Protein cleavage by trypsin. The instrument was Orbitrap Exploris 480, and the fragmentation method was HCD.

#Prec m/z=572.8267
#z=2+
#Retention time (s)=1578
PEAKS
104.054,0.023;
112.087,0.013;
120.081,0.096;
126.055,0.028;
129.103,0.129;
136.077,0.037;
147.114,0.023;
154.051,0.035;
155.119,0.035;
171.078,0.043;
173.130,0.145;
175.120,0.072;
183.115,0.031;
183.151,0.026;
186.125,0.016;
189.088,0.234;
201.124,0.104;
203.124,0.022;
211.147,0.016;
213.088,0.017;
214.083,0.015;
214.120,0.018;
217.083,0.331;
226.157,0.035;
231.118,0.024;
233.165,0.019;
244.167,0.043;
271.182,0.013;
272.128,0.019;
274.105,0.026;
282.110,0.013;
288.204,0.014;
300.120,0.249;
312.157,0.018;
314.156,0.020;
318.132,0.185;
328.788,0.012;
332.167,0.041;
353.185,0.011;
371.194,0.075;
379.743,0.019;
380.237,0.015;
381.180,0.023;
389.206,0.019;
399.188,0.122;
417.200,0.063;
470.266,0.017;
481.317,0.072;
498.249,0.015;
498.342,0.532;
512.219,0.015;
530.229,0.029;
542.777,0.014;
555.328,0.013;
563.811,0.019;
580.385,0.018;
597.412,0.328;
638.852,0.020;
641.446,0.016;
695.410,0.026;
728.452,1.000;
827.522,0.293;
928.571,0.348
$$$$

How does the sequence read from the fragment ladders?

The precursor is at m/z 572.8267, its charge is 2+, and its neutral mass is 1143.639 Da.

From the C-terminus, the y series, with water plus one proton (19.018) as its origin:
y1 175.120: +156.102 = R
y2 288.204: +113.084 = L/I
y4 498.342: +210.138 = possibly L/I + P
y5 597.412: +99.070 = V
y6 728.452: +131.040 = M
y7 827.522: +99.070 = V
y8 928.571: +101.049 = T
Gap from the last y ion to MH+: 216.08 = possibly C + L/I, or D + T, or E + S

Beginning at a proton (1.007), read the b ions from the N-terminus:
b2 217.083: +216.076 = possibly C + L/I, or D + T, or E + S
b3 318.132: +101.049 = T
b4 417.200: +99.068 = V

Putting the steps together: <gap 216.076>TVMV<gap 210.138>LR. This is not a full sequence. Mass does not tell L from I, so L stands for either.

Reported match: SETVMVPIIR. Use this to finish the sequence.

Gap 216.076 -> SE (216.075)
Gap 210.138 -> PI (210.137)
Its calculated mass is 1143.632 Da, and the precursor gives 1143.639.

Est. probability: 99%
Marked peaks: y6+ at 728.452 | y4+ at 498.342 | y8+ at 928.571 | b2+ at 217.083 | y5+ at 597.412 | y7+ at 827.522 | b3-H2O+ at 300.120 | a2+ at 189.088 | b3+ at 318.132 | int. TV-CO at 173.130 | b4-H2O+ at 399.188 | int. TV at 201.124 | y1+ at 175.120 | y4-NH3+ at 481.317 | b4+ at 417.200 | int. TVM at 332.167 | int. TV-H2O at 183.115 | b5-H2O+ at 530.229 | int. PI-CO at 183.151 | int. VM at 231.118 | immonium M at 104.054 | int. VM-CO at 203.124 | int. TVM-H2O at 314.156 | a4+ at 389.206 | y5-NH3+ at 580.385 | int. PI at 211.147 | y2+ at 288.204 | immonium R-NH3 at 112.087